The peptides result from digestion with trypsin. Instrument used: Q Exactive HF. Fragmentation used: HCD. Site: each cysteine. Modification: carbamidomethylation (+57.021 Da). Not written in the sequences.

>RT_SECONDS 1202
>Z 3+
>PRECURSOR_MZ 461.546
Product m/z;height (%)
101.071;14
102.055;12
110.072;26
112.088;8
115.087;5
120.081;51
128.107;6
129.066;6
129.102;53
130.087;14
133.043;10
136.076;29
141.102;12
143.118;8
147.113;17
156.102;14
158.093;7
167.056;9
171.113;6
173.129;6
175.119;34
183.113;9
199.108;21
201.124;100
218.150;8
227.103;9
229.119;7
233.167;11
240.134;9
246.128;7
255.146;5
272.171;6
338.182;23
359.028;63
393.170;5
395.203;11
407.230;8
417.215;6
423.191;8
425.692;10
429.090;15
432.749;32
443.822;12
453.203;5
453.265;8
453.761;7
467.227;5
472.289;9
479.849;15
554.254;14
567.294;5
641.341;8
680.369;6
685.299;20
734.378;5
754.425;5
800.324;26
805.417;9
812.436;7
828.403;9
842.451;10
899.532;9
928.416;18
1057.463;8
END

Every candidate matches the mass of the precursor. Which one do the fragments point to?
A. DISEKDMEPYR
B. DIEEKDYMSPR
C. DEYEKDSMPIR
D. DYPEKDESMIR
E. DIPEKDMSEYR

Candidate E, DIPEKDMSEYR. The number of matched b and y ions is 3 for A, 3 for B, 1 for C, 1 for D and 9 for E.

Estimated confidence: secure, 99%
Peak assignments: 175.119 y1 +R; 338.182 y2 +Y; 467.227 y3 +E; 554.254 y4 +S; 685.299 y5 +M; 800.324 y6 +D; 928.416 y7 +K; 1057.463 y8 +E; 229.119 b2 +DI; 158.093 y1-NH3; 201.124 a2; 102.055 immonium E; 112.088 immonium R-NH3; 136.076 immonium Y